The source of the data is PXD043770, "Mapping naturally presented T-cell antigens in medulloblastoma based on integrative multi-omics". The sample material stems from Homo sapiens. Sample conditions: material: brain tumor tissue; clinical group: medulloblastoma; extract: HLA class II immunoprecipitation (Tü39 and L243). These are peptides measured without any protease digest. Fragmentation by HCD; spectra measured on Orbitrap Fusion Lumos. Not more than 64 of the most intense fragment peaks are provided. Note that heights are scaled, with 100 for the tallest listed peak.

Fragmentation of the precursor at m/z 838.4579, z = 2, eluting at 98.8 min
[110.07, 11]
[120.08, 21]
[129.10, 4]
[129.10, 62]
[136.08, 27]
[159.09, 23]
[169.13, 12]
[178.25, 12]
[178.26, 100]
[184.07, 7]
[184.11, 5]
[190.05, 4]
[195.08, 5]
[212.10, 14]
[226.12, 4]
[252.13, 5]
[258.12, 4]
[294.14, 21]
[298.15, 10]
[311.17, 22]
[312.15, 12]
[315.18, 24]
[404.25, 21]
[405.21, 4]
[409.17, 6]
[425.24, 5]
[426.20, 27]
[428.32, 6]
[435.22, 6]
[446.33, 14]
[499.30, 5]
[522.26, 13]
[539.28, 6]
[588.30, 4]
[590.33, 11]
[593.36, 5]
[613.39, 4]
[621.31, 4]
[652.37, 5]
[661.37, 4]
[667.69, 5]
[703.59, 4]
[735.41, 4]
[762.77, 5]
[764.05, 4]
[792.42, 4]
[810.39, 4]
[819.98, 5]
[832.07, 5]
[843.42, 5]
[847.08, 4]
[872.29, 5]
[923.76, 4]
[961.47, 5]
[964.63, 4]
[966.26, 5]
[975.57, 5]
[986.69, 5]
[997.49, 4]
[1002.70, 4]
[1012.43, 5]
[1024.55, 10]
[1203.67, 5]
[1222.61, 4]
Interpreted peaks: {"Y immonium": 136.08, "W immonium": 159.09, "a2": 184.11, "b2-NH3": 195.08, "b2": 212.10, "b3-NH3": 294.14, "b3": 311.17, "int(PVD)": 312.15, "y4": 404.25, "b4-NH3": 409.17, "int(PVDI)": 425.24, "b4": 426.20, "int(TYVA)": 435.22, "int(AWKL)": 499.30, "b5-NH3": 522.26, "b5": 539.28, "y5": 590.33, "b6": 652.37, "y6": 661.37, "b7-H2O": 735.41, "b14-NH3²⁺": 792.42, "y9": 1024.55}
Peptide call: NPVDILTYVAWKLSG - 50%; or NPVDILTYVAWKISG - 50%
Precursor neutral mass: 1674.901 Da